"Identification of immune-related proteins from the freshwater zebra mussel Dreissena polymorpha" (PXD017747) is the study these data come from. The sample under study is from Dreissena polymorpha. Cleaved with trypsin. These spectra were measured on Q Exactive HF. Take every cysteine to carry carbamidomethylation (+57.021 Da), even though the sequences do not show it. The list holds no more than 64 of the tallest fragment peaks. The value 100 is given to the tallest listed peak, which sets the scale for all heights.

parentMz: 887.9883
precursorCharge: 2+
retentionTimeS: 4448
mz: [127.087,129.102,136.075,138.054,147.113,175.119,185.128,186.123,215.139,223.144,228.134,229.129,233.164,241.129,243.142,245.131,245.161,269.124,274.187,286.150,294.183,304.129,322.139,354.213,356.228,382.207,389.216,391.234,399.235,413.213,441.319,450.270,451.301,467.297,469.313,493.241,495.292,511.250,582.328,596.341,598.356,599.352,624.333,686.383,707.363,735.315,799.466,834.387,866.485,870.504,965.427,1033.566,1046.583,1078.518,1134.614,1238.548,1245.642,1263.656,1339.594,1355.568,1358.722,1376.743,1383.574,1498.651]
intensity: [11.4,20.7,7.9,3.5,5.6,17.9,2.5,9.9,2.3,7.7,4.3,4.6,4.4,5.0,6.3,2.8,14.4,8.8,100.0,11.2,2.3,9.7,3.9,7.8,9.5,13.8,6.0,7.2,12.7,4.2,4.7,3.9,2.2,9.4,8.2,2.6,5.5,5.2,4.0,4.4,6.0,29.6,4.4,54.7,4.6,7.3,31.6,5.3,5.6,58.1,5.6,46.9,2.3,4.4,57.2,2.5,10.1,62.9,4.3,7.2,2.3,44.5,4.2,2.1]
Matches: {"LGGK[Carbamyl]LETYAISPIDVR": 0.90}
Calculated monoisotopic mass: 1773.9625 Da
Matched intensity: 70%
Backbone bonds with an ion: 12 of 15
From protein: Macroglobulin domain-containing protein (DPMN_128610, A0A9D4JVX0)
Location: 61-76
Species: Dreissena polymorpha
Neutral mass: 1773.962 Da
Matched peaks: y1 +R 175.119, y2 +V 274.187, y3 +D 389.216, y5 +PI 599.352, y6 +S 686.383, y7 +I 799.466, y8 +A 870.504, y9 +Y 1033.566, y10 +T 1134.614, y11 +E 1263.656, y12 +L 1376.743, b3 +LGG 228.134, b4 +K[Carbamyl] 399.235, y5-NH3 582.328, y11-H2O 1245.642, y12-H2O 1358.722, b4-NH3 382.207, b5-NH3 495.292, b6-NH3 624.333, internal-AI 185.128, internal-GK[Carbamyl] 229.129, internal-GGK[Carbamyl] 286.150, imm(Y) 136.075